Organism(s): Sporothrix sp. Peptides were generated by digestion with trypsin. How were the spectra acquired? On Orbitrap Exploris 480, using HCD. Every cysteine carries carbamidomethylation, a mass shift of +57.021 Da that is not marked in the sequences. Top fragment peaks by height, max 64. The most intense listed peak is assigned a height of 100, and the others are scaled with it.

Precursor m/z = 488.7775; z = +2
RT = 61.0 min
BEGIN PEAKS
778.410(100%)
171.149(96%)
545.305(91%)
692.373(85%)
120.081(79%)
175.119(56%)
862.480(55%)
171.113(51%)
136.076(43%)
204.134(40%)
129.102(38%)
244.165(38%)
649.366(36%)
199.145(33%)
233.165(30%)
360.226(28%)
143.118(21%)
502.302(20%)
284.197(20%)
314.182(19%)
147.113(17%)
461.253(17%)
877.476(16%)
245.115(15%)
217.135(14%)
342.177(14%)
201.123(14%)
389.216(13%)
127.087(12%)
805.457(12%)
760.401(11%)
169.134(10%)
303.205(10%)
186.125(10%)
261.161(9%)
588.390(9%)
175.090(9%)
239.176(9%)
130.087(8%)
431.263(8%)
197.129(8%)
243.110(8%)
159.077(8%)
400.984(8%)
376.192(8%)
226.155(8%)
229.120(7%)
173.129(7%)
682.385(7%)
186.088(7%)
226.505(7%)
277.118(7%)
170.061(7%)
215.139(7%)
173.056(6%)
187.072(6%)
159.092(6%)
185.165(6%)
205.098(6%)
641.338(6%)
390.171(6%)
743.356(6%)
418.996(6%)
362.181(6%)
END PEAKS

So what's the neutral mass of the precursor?
975.540 Da. Working: subtract the proton mass 1.00728 from the m/z, then multiply by 2.

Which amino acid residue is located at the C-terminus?
Residue: arginine (R).

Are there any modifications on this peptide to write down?
No.

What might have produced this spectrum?
* VVEFLVDR - 99%

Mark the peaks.
| m/z | ion |
|---|---|
| 120.081 | Imm-F |
| 171.149 | a2 |
| 175.119 | y1 |
| 199.145 | b2 |
| 360.226 | int FLV |
| 389.216 | y3 |
| 502.302 | y4 |
| 649.366 | y5 |
| 760.401 | y6-H2O |
| 778.410 | y6 |
| 877.476 | y7 |

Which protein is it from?
Uncharacterized protein (SEUCBS140593_001922, A0ABP0B326, Sporothrix eucalyptigena), residues 126 to 133.